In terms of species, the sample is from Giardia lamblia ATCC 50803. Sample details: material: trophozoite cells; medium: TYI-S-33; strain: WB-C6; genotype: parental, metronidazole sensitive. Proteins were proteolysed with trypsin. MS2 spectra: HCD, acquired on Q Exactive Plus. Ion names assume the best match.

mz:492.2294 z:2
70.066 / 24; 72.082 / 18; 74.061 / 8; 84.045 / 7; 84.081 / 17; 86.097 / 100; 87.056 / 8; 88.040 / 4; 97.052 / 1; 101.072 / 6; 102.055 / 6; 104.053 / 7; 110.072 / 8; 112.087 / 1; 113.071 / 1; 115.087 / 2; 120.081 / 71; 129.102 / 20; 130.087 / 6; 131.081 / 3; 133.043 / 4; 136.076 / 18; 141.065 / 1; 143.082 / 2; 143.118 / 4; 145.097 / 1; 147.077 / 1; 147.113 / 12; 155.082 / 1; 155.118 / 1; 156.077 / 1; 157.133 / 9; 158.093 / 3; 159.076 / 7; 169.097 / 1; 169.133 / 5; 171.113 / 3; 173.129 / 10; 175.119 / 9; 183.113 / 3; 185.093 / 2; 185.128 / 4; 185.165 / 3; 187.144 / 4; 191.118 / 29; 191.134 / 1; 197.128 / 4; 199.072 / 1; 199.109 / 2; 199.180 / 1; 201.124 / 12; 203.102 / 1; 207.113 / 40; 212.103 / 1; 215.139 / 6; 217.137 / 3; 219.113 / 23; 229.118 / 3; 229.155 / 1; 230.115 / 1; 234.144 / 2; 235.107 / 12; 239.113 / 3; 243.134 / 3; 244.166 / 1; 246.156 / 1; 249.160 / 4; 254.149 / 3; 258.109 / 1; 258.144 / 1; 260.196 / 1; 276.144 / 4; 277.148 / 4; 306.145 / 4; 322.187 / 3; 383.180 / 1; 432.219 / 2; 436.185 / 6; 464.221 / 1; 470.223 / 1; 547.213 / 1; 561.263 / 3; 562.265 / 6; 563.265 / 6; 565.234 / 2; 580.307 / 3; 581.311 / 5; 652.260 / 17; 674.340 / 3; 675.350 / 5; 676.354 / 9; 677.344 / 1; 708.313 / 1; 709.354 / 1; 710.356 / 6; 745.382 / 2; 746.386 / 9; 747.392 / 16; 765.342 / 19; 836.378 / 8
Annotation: 147.113 y1; 436.185 y3; 565.234 y4; 652.260 y5; 765.342 y6; 383.180 y6 2+; 836.378 y7; 219.113 b2; 708.313 b6; 129.102 y1-H2O; 130.087 y1-NH3; 258.144 y2-H2O; 547.213 y4-H2O; 191.118 a2; 157.133 AL-CO internal; 173.129 LS-CO internal; 183.113 LS-H2O internal; 185.128 AL internal; 201.124 LS internal; 84.045 immonium E-H2O; 84.081 immonium K-NH3; 86.097 immonium L/I; 102.055 immonium E; 120.081 immonium F; 133.043 immonium C(cam)
Candidate: FALSEC[Carbamidomethyl]EK
Chance of being right: 99%
Could also be: -
Elemental formula: C42H66N10O15S; Monoisotopic mass: 982.4430 Da; Backbone bonds with an ion: 7 of 7; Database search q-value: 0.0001; Measured neutral mass: 982.444 Da; Order not shown by the fragments: none